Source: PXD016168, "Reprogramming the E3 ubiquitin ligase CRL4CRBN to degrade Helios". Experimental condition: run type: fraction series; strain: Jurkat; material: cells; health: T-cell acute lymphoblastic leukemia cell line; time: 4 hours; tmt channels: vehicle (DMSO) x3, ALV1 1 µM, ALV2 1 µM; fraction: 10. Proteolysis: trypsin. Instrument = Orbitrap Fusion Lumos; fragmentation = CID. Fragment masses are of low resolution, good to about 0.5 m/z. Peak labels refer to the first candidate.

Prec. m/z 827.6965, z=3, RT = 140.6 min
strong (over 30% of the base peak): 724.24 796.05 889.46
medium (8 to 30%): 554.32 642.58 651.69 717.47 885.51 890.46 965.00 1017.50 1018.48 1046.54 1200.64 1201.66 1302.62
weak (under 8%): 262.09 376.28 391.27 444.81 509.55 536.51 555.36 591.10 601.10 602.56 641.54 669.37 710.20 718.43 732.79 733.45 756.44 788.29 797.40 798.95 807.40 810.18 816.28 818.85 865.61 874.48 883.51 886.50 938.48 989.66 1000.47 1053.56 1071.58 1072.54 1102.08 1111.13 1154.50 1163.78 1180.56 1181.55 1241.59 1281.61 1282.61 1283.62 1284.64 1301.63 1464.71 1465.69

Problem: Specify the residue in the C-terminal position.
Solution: Arginine, i.e. R.

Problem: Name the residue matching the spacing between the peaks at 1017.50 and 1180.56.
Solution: Gap 163.06: tyrosine (Y), residue mass 163.06.

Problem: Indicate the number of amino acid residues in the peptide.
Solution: It has 17 residues.

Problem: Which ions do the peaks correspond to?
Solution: 391.27 = y3 +ESR; 554.32 = y4 +Y; 717.47 = y5 +Y; 889.46 = y7 +GD; 1017.50 = y8 +Q; 1180.56 = y9 +Y; 1281.61 = y10 +T; 798.95 = y12++ +WE; 669.37 = b3 +(+229.16)-EFY; 756.44 = b4 +S; 885.51 = b5 +E; 1071.58 = b6 +W; 1200.64 = b7 +E; 1301.63 = b8 +T; 651.69 = b8++; 1464.71 = b9 +Y; 1000.47 = y8-NH3; 1283.62 = b8-H2O; 642.58 = b8-H2O++; 724.24 = b9-H2O++; 555.36 = y4 13C; 718.43 = y5 13C; 886.50 = b5 13C; 890.46 = y7 13C; 1018.48 = y8 13C; 1072.54 = b6 13C; 1282.61 = y10 13C; 1284.64 = b8-H2O 13C

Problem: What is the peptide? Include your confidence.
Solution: (+229.16)-EFYSEWETYQGDYYESR
Chance of being right: 0.99
Next best: none found

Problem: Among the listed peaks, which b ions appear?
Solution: b3, b4, b5, b6, b7, b8 and b9.

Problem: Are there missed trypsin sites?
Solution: No missed sites.

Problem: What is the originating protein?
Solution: Msx2-interacting protein (SPEN, Q96T58), residues 656 to 672.

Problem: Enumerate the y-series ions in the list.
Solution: y3, y4, y5, y7, y8, y9, y10 and y12.